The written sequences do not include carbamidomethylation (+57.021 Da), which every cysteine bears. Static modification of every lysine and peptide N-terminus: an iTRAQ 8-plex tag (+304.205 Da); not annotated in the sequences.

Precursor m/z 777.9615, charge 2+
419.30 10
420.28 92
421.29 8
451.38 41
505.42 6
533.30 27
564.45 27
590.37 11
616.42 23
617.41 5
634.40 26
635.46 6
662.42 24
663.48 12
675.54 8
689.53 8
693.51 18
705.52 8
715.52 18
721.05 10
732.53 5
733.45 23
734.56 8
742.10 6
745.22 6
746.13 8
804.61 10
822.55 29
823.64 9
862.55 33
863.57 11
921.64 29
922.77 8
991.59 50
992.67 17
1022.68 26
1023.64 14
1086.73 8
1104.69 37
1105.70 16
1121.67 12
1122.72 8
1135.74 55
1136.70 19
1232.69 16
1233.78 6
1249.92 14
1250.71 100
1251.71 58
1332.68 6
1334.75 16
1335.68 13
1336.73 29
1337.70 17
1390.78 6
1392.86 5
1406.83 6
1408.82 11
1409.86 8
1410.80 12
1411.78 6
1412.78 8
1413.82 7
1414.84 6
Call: DLTVEELK
Assignment confidence: very high
Chemical formula: C55[13C]14H119N15[15N]2O22; Mass error: -2.7 ppm; Precursor neutral mass: 1553.908 Da; Stretches of unproven order: none
Ion assignments: b(1) at 420.28; b(1) isotope at 421.29; y(1) at 451.38; a(2) at 505.42; b(2) at 533.30; y(2) at 564.45; b(3)-H2O at 616.42; b(3) at 634.40; b(3) isotope at 635.46; y(3)-H2O at 675.54; y(3) at 693.51; a(4) at 705.52; b(4)-H2O at 715.52; b(4) at 733.45; b(4) isotope at 734.56; y(4) at 822.55; y(4) isotope at 823.64; b(5) at 862.55; b(5) isotope at 863.57; y(5) at 921.64; y(5) isotope at 922.77; b(6) at 991.59; b(6) isotope at 992.67; y(6) at 1022.68; y(6) isotope at 1023.64; b(7)-H2O at 1086.73; b(7) at 1104.69; b(7) isotope at 1105.70; y(7) at 1135.74; y(7) isotope at 1136.70

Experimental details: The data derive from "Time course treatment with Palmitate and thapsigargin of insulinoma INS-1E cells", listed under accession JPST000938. This sample is of Rattus rattus origin. Conditions of this sample: material: INS-1E insulinoma cells; strain: INS-1E. Enzyme: trypsin. The measurements used LTQ Orbitrap Velos as the mass spectrometer and CID for fragmentation. Fragments were measured at unit resolution, so match them within 0.5 m/z.